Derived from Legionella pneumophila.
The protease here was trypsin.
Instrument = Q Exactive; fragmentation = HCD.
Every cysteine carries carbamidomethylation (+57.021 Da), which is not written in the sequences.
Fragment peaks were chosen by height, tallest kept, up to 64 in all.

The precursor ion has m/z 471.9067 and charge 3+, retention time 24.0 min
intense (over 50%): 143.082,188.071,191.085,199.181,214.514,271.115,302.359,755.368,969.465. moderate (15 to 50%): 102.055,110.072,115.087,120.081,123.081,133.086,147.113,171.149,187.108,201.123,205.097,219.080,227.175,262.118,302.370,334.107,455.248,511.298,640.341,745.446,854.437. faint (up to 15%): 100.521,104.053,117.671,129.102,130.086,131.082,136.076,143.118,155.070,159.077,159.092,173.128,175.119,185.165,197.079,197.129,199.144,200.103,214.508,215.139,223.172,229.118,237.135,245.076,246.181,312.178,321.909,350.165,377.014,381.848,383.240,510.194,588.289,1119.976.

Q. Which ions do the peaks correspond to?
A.
ion	m/z
Imm-E	102.06
Imm-M	104.05
Imm-H	110.07
y1-H2O	129.10
y1-NH3	130.09
y1	147.11
a2	199.18
b2	227.18
y2	246.18
int(SMD)	334.11
y3	383.24
y5	511.30
y6	640.34
y7	755.37
y8	854.44
y9	969.47

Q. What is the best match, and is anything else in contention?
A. {"ILSMDVDEGAHVK": "99%"}

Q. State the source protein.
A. Efflux RND transporter periplasmic adaptor subunit (JBJ86_09035, A0AAN5PGZ6), residues 61 to 73; the same sequence is also encoded elsewhere (other genes: 3).

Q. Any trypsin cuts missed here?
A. No missed cleavages.

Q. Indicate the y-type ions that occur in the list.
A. y1, y2, y3, y5, y6, y7, y8 and y9.